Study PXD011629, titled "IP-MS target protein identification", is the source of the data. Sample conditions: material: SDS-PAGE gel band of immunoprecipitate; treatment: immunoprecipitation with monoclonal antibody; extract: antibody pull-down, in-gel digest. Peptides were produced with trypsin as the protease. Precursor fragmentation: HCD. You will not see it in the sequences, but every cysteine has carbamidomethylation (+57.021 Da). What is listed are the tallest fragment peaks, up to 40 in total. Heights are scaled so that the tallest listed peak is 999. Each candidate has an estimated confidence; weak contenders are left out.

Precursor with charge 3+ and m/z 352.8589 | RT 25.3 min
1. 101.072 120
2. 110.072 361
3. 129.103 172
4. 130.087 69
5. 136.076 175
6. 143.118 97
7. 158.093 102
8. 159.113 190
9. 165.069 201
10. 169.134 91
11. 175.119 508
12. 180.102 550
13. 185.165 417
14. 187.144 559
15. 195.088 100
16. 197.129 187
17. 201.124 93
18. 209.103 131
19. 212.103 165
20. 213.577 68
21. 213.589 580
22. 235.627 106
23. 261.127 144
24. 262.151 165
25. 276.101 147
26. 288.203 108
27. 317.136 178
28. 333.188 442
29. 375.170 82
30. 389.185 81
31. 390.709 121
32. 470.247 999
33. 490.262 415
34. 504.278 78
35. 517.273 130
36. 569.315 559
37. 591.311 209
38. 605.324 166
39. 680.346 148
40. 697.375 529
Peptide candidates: {"VLM(ox)QVHASR": "very high, 99%"}
Mods: oxidation on M3; Elemental formula: C44H77N15O13S; Error: +0.3 ppm; Matched intensity: 52%; Backbone bonds with an ion: 6 of 8; Observed mass: 1055.555 Da; Residues the ladder does not order: V1-M3
Assignments: 175.119 -> y1, 262.151 -> y2, 333.188 -> y3, 470.247 -> y4, 235.627 -> y4^2+, 569.315 -> y5, 697.375 -> y6, 158.093 -> y1-NH3, 680.346 -> y6-NH3, 185.165 -> a2, 209.103 -> internal HA, 261.127 -> internal LM(ox), 276.101 -> internal M(ox)Q, 375.170 -> internal M(ox)QV, 389.185 -> internal LM(ox)Q, 101.072 -> Q immonium, 110.072 -> H immonium